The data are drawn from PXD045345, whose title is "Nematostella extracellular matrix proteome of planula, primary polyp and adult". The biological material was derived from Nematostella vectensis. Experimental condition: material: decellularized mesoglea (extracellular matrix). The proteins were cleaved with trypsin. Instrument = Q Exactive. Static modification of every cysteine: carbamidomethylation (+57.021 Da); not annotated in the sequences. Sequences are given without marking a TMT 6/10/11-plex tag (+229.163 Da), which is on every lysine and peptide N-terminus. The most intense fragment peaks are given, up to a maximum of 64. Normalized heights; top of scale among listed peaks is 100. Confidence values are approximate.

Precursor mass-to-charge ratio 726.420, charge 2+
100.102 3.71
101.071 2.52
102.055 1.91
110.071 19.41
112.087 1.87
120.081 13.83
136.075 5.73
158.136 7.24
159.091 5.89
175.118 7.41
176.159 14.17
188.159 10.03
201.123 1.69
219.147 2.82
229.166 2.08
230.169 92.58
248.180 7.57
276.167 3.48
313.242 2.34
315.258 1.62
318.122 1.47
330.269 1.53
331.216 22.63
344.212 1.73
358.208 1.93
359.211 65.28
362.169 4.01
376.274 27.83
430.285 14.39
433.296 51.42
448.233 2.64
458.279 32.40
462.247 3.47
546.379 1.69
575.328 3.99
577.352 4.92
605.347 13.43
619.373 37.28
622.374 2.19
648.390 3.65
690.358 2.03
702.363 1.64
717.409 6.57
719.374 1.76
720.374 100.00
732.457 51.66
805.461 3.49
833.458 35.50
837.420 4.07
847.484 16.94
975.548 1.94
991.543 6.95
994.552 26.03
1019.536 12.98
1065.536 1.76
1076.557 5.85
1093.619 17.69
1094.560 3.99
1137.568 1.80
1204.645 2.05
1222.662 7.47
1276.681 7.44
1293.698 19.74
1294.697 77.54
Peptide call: EVFDLWGK
Conf.: 99%
Molecular formula: C64[13C]8H108N12[15N]2O17
Protein: Ribosome biogenesis protein NOP53 (NEMVEDRAFT_v1g237013, A7S812)
Labelled peaks: 720.374 (b4); 230.169 (cleaved tag); 359.211 (b1); 732.457 (y4); 433.296 (y2); 619.373 (y3); 833.458 (b5); 458.279 (b2); 376.274 (y1); 994.552 (y6); 331.216 (a1); 1093.619 (y7); 847.484 (y5); 430.285 (a2); 120.081 (Imm-F); 605.347 (b3); 1019.536 (b6); 991.543 (a6); 717.409 (precursor-H2O²⁺); 159.091 (Imm-W); 1076.557 (b7); 577.352 (a3); 362.169 (internal VFD); 805.461 (a5); 102.055 (Imm-E); 702.363 (b4-H2O)